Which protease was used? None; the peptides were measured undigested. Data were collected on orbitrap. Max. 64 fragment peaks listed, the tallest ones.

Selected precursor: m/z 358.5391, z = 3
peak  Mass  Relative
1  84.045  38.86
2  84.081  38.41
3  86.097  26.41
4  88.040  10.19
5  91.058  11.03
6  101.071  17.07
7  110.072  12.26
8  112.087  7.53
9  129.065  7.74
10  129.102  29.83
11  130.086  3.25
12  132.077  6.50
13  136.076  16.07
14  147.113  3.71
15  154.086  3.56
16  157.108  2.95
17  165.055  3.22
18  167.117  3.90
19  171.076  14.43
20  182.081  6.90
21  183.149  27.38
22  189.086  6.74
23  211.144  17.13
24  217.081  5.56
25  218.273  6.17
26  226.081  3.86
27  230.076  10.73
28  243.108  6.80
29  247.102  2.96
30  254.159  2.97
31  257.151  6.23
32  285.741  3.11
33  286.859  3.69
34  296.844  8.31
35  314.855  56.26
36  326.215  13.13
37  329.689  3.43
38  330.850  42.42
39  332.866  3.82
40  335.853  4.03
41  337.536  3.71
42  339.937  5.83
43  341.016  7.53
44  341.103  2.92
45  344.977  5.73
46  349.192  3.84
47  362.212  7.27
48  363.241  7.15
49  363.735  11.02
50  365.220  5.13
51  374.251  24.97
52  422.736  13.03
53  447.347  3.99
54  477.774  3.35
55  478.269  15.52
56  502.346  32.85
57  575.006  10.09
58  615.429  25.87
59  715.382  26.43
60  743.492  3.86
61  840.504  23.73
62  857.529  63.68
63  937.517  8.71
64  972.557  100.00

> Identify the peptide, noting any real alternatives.
TDNQIKARK
Reliability: 0.99

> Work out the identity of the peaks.
84.045,Imm-Q-NH3
84.081,Imm-K-NH3
86.097,Imm-L/I
88.040,Imm-D
101.071,Imm-Q
112.087,Imm-R-NH3
129.102,y(1)-H2O
130.086,y(1)-NH3
147.113,y(1)
189.086,a(2)
217.081,b(2)
363.735,y(6)-NH3(2+)
374.251,y(3)
477.774,y(8)-H2O(2+)
478.269,y(8)-NH3(2+)
502.346,y(4)
615.429,y(5)
743.492,y(6)
840.504,y(7)-NH3
857.529,y(7)
972.557,y(8)

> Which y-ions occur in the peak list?
y1, y3, y4, y5, y6, y7 and y8.